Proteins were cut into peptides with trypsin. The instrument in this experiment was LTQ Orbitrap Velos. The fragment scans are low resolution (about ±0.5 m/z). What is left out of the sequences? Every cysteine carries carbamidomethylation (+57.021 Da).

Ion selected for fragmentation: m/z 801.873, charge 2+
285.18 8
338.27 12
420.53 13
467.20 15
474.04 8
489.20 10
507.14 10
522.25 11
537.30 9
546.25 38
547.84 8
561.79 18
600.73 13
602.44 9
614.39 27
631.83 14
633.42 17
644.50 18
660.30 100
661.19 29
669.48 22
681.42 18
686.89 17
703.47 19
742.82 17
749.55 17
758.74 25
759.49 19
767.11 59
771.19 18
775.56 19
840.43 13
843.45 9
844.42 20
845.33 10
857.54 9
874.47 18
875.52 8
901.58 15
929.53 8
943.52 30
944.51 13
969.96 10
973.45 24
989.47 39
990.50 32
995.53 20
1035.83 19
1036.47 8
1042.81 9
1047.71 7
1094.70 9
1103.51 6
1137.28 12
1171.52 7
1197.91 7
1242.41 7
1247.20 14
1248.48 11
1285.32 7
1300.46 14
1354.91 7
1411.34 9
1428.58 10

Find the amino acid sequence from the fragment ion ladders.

The precursor ion (m/z 801.873, charge 2+) has a neutral mass of 1601.731 Da.

y ions read from the C-terminal end; the starting point is water plus a proton (19.018):
y(n) 546.25: +527.23 = a stretch of undetermined residues
y(n) 660.30: +114.05 = N
y(n) 759.49: +99.19 = V
y(n) 874.47: +114.98 = D
y(n) 989.47: +115.00 = D
From the last y ion up to MH+: 613.27 = a stretch of undetermined residues

b fragments, read from the N-terminus, starting with one proton (1.007):
b(n) 338.27: +337.26 = a stretch of undetermined residues
b(n) 467.20: +128.93 = E
b(n) 614.39: +147.19 = F
b(n) 844.42: +230.03 = perhaps D + D, or E + T, or M + V (order unknown)
b(n) 943.52: +99.10 = V
b(n) 1171.52: +228.00 = perhaps D + L/I, or E + V, or M + P, or N + N (order unknown)
b(n) 1428.58: +257.06 = perhaps A + W, or C(+57.02) + P, or E + K/Q, or R + T (order unknown)
From the end of the b ladder to the whole peptide (MH+, less water): 156.15 = R

Between the cleavages of b 1171.52 and y 546.25, by the precursor mass: 114.02 = N

Together the steps give {337.26}EFDDVNN{257.06}R, with each open stretch written as its mass.

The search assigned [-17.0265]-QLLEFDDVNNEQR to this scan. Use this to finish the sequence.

The gap of 337.26 is [-17.0265]-QLL, calculated 337.200.
The gap of 257.06 is EQ, calculated 257.101.
Its calculated mass is 1601.732 Da, and the precursor gives 1601.731.

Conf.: near certain
Explained peaks: 285.18 (y2-H2O); 338.27 (b3); 467.20 (b4); 546.25 (y4); 614.39 (b5); 633.42 (y10^2); 660.30 (y5); 661.19 (y5 isotope); 759.49 (y6); 844.42 (b7); 845.33 (b7 isotope); 874.47 (y7); 875.52 (y7 isotope); 943.52 (b8); 944.51 (b8 isotope); 989.47 (y8); 1171.52 (b10); 1428.58 (b12)